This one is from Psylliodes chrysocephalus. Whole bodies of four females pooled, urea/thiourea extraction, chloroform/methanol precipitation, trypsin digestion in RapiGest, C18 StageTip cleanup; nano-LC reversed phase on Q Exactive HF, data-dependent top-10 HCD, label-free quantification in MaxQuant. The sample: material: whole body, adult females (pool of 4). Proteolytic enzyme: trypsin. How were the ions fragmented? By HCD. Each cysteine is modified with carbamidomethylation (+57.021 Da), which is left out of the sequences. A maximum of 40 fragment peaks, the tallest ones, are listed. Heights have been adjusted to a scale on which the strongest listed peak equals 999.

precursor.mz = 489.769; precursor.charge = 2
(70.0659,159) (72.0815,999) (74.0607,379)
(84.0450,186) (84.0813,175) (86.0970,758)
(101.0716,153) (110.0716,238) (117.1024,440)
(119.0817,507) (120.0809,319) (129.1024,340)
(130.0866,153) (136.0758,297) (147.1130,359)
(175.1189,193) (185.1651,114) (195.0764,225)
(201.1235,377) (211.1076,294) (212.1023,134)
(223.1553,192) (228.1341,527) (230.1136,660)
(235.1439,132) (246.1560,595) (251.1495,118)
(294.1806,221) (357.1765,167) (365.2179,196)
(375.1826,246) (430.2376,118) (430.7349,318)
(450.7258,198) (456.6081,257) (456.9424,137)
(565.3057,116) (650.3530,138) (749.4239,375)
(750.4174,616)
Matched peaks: 147.1130 y1; 294.1806 y2; 650.3530 y5; 749.4239 y6; 230.1136 b2; 129.1024 y1-H2O; 130.0866 y1-NH3; 430.2376 y7-H2O++; 430.7349 y7-NH3++; 212.1023 b2-H2O; 74.0607 a1; 357.1765 internal-VQE; 72.0815 imm(V); 84.0450 imm(E-H2O); 84.0813 imm(K-NH3); 101.0716 imm(Q); 120.0809 imm(F)
Possible peptides:
#1 TQVQEVFK: fairly high, 90%
Monoisotopic mass: 977.5182 Da
Share of listed intensity explained: 43%
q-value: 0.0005
Order not shown by the fragments: T1-Q2, Q4-V6